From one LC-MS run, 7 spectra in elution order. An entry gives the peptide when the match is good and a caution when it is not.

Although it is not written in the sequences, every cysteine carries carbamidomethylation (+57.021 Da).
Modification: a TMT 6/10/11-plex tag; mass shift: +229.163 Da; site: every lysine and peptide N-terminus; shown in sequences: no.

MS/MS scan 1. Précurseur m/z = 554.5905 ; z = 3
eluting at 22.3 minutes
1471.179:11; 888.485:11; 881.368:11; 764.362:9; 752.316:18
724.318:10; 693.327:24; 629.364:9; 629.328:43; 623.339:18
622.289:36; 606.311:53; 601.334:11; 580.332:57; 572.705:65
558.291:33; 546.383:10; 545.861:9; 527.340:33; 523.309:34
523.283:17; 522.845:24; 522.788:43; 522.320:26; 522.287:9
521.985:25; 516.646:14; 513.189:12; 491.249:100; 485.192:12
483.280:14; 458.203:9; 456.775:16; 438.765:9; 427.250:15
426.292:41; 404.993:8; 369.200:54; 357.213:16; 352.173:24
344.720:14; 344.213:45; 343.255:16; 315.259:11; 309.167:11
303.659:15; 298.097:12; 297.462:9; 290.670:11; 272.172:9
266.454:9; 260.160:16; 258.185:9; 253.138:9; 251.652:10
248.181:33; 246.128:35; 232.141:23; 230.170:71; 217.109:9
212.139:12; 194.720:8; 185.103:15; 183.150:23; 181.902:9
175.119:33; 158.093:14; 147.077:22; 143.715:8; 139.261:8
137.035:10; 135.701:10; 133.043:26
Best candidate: NM[Oxidation]MAACDPRHGR via the M+1 peak
How sure: strong, 90%
Measured neutral mass: 1660.750 Da (M+1 peak)
Assigned peaks: 133.043 -> imm C(cam); 158.093 -> y1-NH3; 175.119 -> y1; 185.103 -> y3(2+); 230.170 -> tag ion; 232.141 -> y2; 344.213 -> b1; 352.173 -> y3-NH3; 369.200 -> y3; 427.250 -> b2-CH4SO; 491.249 -> b2; 558.291 -> b3-CH4SO; 622.289 -> b3; 629.328 -> b4-CH4SO; 693.327 -> b4; 764.362 -> b5

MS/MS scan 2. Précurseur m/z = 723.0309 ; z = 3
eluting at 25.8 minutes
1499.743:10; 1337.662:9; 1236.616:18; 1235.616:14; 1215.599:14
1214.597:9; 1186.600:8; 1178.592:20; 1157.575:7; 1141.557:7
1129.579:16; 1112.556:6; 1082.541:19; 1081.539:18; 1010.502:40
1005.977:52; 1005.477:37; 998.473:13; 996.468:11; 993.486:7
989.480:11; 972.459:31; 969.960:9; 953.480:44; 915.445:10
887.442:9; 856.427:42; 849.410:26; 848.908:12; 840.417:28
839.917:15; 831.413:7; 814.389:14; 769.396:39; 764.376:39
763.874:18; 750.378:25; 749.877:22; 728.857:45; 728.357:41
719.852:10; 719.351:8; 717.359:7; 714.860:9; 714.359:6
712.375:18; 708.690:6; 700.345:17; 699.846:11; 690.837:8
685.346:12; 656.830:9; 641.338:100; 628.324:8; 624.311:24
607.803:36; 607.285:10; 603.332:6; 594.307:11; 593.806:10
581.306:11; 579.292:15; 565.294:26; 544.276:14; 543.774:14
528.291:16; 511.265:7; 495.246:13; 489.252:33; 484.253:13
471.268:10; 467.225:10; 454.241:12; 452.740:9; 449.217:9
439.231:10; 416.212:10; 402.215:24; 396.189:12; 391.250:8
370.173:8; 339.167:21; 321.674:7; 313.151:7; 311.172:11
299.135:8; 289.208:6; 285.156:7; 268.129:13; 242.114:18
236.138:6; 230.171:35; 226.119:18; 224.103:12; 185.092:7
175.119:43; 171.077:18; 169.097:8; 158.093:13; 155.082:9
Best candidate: SGDRGETGPAGPSGAP[Oxidation]GPAGAR
How sure: moderate, 75%
Other candidates: something unlisted (very weak, 25%)
Measured neutral mass: 2166.071 Da
Assigned peaks: 155.082 -> internal-GP; 158.093 -> y1-NH3; 169.097 -> internal-PA; 171.077 -> internal-P[Oxidation]G; 175.119 -> y1; 185.092 -> internal-PS; 224.103 -> internal-GPS-H2O; 226.119 -> internal-GPA; 230.171 -> tag ion; 236.138 -> y5(2+); 242.114 -> internal-GPS; 268.129 -> internal-P[Oxidation]GP; 289.208 -> a1; 299.135 -> internal-GPSG; 313.151 -> internal-AGPS; 339.167 -> internal-AP[Oxidation]GP; 396.189 -> internal-P[Oxidation]GPAG; 416.212 -> b6(2+); 454.241 -> y5-NH3; 467.225 -> internal-PAGPSG; 471.268 -> y5; 489.252 -> b3; 495.246 -> b8(2+); 511.265 -> y6-NH3; 528.291 -> y6; 543.774 -> b9(2+); 544.276 -> b9(2+) iso1; 579.292 -> b10(2+); 607.803 -> b11(2+); 624.311 -> y7-NH3; 628.324 -> b4-NH3; 641.338 -> y7; 685.346 -> b5-NH3; 690.837 -> b13-H2O(2+); 699.846 -> b13(2+); 700.345 -> b13(2+) iso1; 712.375 -> y8; 717.359 -> precursor-NH3(3+); 719.351 -> b14-H2O(2+); 719.852 -> b14-H2O(2+) iso1; 728.357 -> b14(2+); 728.857 -> b14(2+) iso1; 763.874 -> b15(2+); 769.396 -> y9; 814.389 -> b6-NH3; 831.413 -> b6; 839.917 -> y19(2+); 840.417 -> y19(2+) iso1; 848.908 -> b17(2+); 856.427 -> y10; 915.445 -> b7-NH3; 953.480 -> y11; 972.459 -> b8-NH3; 989.480 -> b8; 1010.502 -> y12; 1081.539 -> y13; 1082.541 -> y13 iso1; 1129.579 -> a10; 1157.575 -> b10; 1178.592 -> y14; 1186.600 -> a11; 1214.597 -> b11; 1235.616 -> y15; 1236.616 -> y15 iso1

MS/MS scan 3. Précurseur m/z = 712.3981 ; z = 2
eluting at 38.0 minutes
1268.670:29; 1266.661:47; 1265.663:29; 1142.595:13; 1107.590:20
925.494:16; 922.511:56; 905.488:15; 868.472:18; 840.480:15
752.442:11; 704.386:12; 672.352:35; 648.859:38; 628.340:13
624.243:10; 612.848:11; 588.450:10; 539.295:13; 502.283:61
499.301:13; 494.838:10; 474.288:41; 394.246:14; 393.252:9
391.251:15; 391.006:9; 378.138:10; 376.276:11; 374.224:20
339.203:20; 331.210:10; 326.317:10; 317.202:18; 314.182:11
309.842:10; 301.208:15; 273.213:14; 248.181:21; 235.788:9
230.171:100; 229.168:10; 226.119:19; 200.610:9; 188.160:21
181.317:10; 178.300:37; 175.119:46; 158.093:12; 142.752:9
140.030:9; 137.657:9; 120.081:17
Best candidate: SGQP[Oxidation]GPVGPAGVR
How sure: moderate, 75%
Other candidates: something unlisted (very weak, 25%)
Measured neutral mass: 1422.782 Da
Assigned peaks: 158.093 -> y1-NH3; 175.119 -> y1; 226.119 -> internal-GPA; 230.171 -> tag ion; 314.182 -> y3-NH3; 317.202 -> b1; 331.210 -> y3; 374.224 -> b2; 474.288 -> a3; 499.301 -> y5; 502.283 -> b3; 539.295 -> y6-NH3; 672.352 -> b5; 752.442 -> y8; 840.480 -> a7; 868.472 -> b7; 905.488 -> y10-NH3; 922.511 -> y10; 925.494 -> b8; 1107.590 -> y12

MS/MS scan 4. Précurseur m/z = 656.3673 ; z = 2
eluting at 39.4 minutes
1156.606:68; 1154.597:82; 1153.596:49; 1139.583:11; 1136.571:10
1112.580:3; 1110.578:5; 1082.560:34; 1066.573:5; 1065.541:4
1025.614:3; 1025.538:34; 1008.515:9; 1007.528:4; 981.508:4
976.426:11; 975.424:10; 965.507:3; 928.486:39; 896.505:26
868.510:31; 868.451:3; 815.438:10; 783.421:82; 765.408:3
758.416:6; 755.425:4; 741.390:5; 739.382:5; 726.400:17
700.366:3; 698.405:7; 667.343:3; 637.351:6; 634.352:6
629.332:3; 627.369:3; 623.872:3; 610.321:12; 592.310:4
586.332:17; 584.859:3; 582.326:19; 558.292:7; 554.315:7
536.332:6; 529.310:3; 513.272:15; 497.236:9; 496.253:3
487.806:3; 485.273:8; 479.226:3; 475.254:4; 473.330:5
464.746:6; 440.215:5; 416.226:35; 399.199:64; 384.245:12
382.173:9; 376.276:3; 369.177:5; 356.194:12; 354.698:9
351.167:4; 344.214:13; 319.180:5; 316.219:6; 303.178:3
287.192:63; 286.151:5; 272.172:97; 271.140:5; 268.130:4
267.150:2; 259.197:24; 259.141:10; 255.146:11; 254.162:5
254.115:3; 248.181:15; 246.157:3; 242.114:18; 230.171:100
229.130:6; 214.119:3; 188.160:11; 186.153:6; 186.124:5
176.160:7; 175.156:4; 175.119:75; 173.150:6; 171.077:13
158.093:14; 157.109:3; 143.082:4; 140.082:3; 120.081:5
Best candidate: GPP[Oxidation]GTAGIP[Oxidation]GAR
How sure: strong, 90%
Taxon: Mus musculus
Measured neutral mass: 1310.720 Da
Assigned peaks: 143.082 -> internal-P[Oxidation]G-CO; 157.109 -> y1-H2O; 158.093 -> y1-NH3; 171.077 -> internal-P[Oxidation]G; 175.119 -> y1; 229.130 -> y2-NH3; 230.171 -> tag ion; 242.114 -> internal-P[Oxidation]GA; 246.157 -> y2; 259.197 -> a1; 268.130 -> internal-PP[Oxidation]G; 286.151 -> y3-NH3; 287.192 -> b1; 303.178 -> y3; 369.177 -> internal-PP[Oxidation]GT; 384.245 -> b2; 399.199 -> y4-NH3; 416.226 -> y4; 440.215 -> internal-PP[Oxidation]GTA; 464.746 -> y10(2+); 497.236 -> internal-PP[Oxidation]GTAG; 513.272 -> y11(2+); 529.310 -> y5; 554.315 -> b4; 586.332 -> y6; 637.351 -> b5-H2O; 698.405 -> a6; 726.400 -> b6; 741.390 -> y8-NH3; 755.425 -> a7; 758.416 -> y8; 765.408 -> b7-H2O; 783.421 -> b7; 815.438 -> y9; 868.510 -> a8; 896.505 -> b8; 928.486 -> y10; 1007.528 -> y11-H2O; 1008.515 -> y11-NH3; 1025.538 -> y11; 1066.573 -> b10

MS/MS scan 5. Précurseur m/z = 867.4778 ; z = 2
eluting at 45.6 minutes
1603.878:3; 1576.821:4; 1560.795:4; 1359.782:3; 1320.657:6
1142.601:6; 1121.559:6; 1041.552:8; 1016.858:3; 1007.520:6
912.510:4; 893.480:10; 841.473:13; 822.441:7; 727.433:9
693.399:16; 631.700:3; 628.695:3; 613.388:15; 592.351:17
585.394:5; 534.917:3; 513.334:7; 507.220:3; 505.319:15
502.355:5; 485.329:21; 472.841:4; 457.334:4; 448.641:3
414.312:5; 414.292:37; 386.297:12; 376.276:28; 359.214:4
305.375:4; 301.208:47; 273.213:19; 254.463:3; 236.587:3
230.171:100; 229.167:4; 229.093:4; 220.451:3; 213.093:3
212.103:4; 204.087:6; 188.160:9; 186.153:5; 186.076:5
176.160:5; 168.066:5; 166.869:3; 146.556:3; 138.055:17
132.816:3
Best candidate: ALAQNNAETSEK
How sure: very strong, 99%
Measured neutral mass: 1732.941 Da
Specificity: one end was not made by the enzyme
Assigned peaks: 229.093 -> internal-NN; 230.171 -> tag ion; 273.213 -> a1; 301.208 -> b1; 376.276 -> y1; 386.297 -> a2; 414.292 -> b2; 457.334 -> a3; 485.329 -> b3; 505.319 -> y2; 585.394 -> a4; 592.351 -> y3; 613.388 -> b4; 693.399 -> y4; 727.433 -> b5; 822.441 -> y5; 841.473 -> b6; 893.480 -> y6; 912.510 -> b7; 1007.520 -> y7; 1041.552 -> b8; 1121.559 -> y8; 1142.601 -> b9; 1320.657 -> y10

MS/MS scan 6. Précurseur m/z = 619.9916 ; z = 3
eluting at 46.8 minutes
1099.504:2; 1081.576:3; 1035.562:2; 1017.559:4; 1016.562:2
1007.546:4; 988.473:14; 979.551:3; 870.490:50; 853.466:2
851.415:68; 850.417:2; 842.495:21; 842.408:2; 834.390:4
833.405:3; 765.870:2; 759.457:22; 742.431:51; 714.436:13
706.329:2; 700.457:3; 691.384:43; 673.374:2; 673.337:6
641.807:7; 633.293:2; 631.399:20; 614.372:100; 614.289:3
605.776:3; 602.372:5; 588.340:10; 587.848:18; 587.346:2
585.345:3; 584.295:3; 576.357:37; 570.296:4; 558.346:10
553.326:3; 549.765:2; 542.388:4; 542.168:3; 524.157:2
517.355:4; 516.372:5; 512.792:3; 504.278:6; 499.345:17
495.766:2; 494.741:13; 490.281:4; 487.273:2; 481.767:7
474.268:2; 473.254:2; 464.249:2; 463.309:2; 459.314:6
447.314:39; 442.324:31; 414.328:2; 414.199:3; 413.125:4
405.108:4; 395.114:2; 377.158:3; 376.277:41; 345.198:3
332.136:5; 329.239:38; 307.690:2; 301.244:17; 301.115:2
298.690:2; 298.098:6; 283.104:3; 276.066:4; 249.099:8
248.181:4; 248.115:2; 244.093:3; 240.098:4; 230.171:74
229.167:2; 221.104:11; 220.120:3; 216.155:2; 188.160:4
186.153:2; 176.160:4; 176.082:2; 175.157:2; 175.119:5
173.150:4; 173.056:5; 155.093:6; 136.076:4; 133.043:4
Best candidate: VLGDQQHCDEAK
How sure: very strong, 99%
Taxon: Mus musculus
Measured neutral mass: 1856.953 Da
Specificity: one end was not made by the enzyme
Assigned peaks: 133.043 -> imm C(cam); 173.056 -> internal-GD; 230.171 -> tag ion; 244.093 -> internal-DQ; 276.066 -> internal-CD; 298.098 -> internal-HC; 301.115 -> internal-GDQ; 301.244 -> a1; 329.239 -> b1; 376.277 -> y1; 405.108 -> internal-CDE; 413.125 -> internal-HCD; 414.199 -> internal-LGDQ; 414.328 -> a2; 442.324 -> b2; 447.314 -> y2; 494.741 -> y6(2+); 495.766 -> b7-NH3(2+); 499.345 -> b3; 504.278 -> b7(2+); 542.168 -> internal-HCDE; 549.765 -> y7-H2O(2+); 558.346 -> y3-H2O; 576.357 -> y3; 584.295 -> b8(2+); 614.289 -> y8-NH3(2+); 614.372 -> b4; 633.293 -> b9-NH3(2+); 641.807 -> b9(2+); 673.374 -> y4-H2O; 691.384 -> y4; 706.329 -> b10(2+); 714.436 -> a5; 742.431 -> b5; 833.405 -> y5-H2O; 834.390 -> y5-NH3; 842.495 -> a6; 851.415 -> y5; 853.466 -> b6-NH3; 870.490 -> b6; 979.551 -> a7; 988.473 -> y6; 1007.546 -> b7; 1099.504 -> y7-NH3

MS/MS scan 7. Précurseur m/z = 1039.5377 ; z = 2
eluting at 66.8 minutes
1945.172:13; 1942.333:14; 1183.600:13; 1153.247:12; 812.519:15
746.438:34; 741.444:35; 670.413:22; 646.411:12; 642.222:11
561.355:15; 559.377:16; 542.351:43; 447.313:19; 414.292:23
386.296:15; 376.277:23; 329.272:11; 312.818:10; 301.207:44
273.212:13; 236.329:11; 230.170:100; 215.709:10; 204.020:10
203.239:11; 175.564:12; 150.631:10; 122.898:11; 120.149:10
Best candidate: ALQQAVM[Oxidation]DDDANNAK
How sure: very strong, 99%
Taxon: Mus musculus
Measured neutral mass: 2077.061 Da
Specificity: one end was not made by the enzyme
Assigned peaks: 230.170 -> tag ion; 273.212 -> a1; 301.207 -> b1; 376.277 -> y1; 386.296 -> a2; 414.292 -> b2; 447.313 -> y2; 542.351 -> b3; 561.355 -> y3; 670.413 -> b4; 741.444 -> b5; 746.438 -> y5

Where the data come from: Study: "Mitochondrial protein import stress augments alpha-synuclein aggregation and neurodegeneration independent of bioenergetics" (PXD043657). The sample comes from Mus musculus. Conditions of this sample: material: spinal cord, Triton X-100 insoluble fraction; extract: 0.5% Triton X-100 insoluble fraction. Enzyme used for proteolysis: trypsin. Mass spectrometer: Orbitrap Fusion Lumos.